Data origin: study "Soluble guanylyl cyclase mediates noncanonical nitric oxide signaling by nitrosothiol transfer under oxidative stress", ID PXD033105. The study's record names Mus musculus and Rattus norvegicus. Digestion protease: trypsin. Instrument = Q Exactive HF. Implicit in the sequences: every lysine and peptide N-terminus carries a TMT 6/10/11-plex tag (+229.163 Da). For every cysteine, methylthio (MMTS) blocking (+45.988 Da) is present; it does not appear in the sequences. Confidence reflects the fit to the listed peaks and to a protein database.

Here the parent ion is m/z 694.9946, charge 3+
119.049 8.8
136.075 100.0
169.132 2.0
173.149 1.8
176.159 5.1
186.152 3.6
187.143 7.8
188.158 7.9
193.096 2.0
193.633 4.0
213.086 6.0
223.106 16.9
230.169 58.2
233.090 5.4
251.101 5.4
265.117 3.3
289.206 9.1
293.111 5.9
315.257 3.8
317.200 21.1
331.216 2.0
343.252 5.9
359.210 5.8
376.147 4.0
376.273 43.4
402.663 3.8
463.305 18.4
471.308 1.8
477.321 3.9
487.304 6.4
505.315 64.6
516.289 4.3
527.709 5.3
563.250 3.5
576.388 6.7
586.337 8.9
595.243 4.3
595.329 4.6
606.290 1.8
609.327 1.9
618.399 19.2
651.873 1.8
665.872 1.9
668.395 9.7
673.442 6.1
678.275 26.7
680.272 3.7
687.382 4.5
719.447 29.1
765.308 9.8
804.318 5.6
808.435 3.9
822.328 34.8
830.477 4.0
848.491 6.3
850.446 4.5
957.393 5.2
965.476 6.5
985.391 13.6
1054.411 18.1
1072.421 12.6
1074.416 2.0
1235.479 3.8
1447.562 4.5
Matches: {"SPCDSGYSYETIEK": "very strong"}
Mods: only the fixed ones
Molecular formula: C84[13C]8H141N17[15N]2O31S2
Monoisotopic mass: 2081.9691 Da
Explained intensity: 75%
Bond coverage: 12 of 13
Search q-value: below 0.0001
Measured neutral mass: 2081.962 Da
Marked peaks: 136.08 (imm. Y); 223.11 (int(YS-CO)); 230.17 (tag ion); 233.09 (int(YS-H2O)); 251.10 (int(YS)); 265.12 (int(YE-CO)); 289.21 (a_1+); 293.11 (int(YE)); 317.20 (b_1+); 376.27 (y_1+); 487.30 (y_2-H2O+); 505.32 (y_2+); 563.25 (b_3+); 618.40 (y_3+); 678.28 (b_4+); 719.45 (y_4+); 765.31 (b_5+); 804.32 (b_6-H2O+); 822.33 (b_6+); 830.48 (y_5-H2O+); 848.49 (y_5+); 957.39 (a_7+); 985.39 (b_7+); 1054.41 (b_8-H2O+); 1072.42 (b_8+); 1235.48 (b_9+); 1447.56 (b_11-H2O+)